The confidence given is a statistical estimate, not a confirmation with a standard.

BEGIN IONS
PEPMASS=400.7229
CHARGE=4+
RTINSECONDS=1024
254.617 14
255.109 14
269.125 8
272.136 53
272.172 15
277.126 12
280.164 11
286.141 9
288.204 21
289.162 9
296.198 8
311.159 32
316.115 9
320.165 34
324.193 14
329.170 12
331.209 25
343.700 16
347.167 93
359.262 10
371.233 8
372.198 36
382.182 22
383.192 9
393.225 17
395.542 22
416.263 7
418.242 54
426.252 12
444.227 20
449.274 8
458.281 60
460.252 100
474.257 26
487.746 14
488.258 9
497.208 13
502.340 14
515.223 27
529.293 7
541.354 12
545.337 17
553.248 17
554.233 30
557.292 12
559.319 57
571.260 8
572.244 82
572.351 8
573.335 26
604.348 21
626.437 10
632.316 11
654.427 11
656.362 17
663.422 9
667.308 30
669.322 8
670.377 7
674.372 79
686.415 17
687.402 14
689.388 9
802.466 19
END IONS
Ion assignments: [(359.262, "y3 +IVK"), (545.337, "y5 +GE"), (674.372, "y6 +E"), (802.466, "y7 +K"), (458.281, "y8++ +L"), (515.223, "b5"), (572.244, "b6 +G"), (656.362, "y6-H2O"), (393.225, "y7-NH3++"), (449.274, "y8-H2O++"), (269.125, "b2-NH3"), (382.182, "b4-H2O"), (497.208, "b5-H2O"), (554.233, "b6-H2O"), (667.308, "b7-H2O"), (286.141, "int DGI"), (316.115, "int EGE"), (371.233, "int LKE")]
Candidates:
1. ERGGDGILKEGEIVK, probability 99%
Modified residues: none | Mass error: -0.2 ppm | Explained intensity: 32% | Bond coverage: 7 of 14 | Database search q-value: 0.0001 | From protein: Small ribosomal subunit protein bS1 (rpsA, Q1D5U8) | Protein positions: 28-42 | Organism: Myxococcus xanthus | Measured neutral mass: 1598.862 Da

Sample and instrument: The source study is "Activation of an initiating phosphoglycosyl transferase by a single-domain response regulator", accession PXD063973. Sample source (organism): Myxococcus xanthus DK 1622. Sample details: strain: DK1622 background; material: cells. Proteins were cut into peptides with trypsin. Measured on Orbitrap Exploris 480 (HCD).